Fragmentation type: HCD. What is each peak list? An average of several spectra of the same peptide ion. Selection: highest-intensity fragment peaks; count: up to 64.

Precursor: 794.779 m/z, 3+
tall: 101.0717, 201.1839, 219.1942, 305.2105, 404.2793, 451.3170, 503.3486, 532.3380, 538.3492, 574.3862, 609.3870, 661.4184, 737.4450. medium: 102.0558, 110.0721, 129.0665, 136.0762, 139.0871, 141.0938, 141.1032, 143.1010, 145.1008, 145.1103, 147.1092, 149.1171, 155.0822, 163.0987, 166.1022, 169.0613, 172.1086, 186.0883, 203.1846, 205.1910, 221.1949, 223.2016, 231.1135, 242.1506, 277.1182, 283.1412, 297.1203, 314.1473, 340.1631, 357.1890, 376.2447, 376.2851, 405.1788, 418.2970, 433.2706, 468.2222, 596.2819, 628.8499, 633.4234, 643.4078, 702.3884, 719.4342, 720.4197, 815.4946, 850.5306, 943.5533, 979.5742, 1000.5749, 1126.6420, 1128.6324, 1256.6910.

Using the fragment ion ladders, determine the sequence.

From precursor m/z 794.779 and charge 3+, the neutral mass comes to 2381.315 Da.

y series, C-terminal end first, starting from the mass of water plus a proton (19.018):
y1 451.3170: +432.2992 = K(+304.21)
y2 538.3492: +87.0322 = S
y3 609.3870: +71.0378 = A
y4 737.4450: +128.0580 = Q
y5 850.5306: +113.0856 = L/I
y6 979.5742: +129.0436 = E
y7 1126.6420: +147.0678 = F
What is left from the last y ion to MH+: 1255.68 = unidentified residues

b ladder as read from the N-terminus, with a proton (1.007) as the base:
b1 404.2793: +403.2720 = V with the terminal +304.21
b2 503.3486: +99.0693 = V
b3 574.3862: +71.0376 = A
b4 661.4184: +87.0322 = S
b6 815.4946: +154.0762 = possibly G + P (order not shown)
b7 943.5533: +128.0587 = Q
b8 1000.5749: +57.0216 = G
b9 1128.6324: +128.0575 = Q
b10 1256.6910: +128.0586 = Q

That gives (itraq8)-VVAS[154.0762]QGQQFELQASK(itraq8); these steps do not settle the rest. L is written for L/I.

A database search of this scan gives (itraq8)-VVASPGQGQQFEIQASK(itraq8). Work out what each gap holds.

PG weighs 154.074, for the gap of 154.0762.
Calculated mass 2381.316 Da; observed 2381.315 Da.

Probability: 99%
Peak annotations:
  101.0717 Imm-Q
  102.0558 Imm-E
  155.0822 int. PG
  186.0883 int. GQ
  242.1506 int. IQ
  277.1182 int. FE
  283.1412 int. PGQ
  305.2105 whole tag
  314.1473 int. QGQ
  340.1631 int. PGQG
  376.2851 a1+
  404.2793 b1+
  405.1788 int. QFE
  451.3170 y1+
  468.2222 int. PGQGQ
  503.3486 b2+
  538.3492 y2+
  574.3862 b3+
  596.2819 int. PGQGQQ
  609.3870 y3+
  633.4234 a4+
  643.4078 b4-H2O+
  661.4184 b4+
  719.4342 y4-H2O+
  737.4450 y4+
  815.4946 b6+
  850.5306 y5+
  943.5533 b7+
  979.5742 y6+
  1000.5749 b8+
  1126.6420 y7+
  1128.6324 b9+
  1256.6910 b10+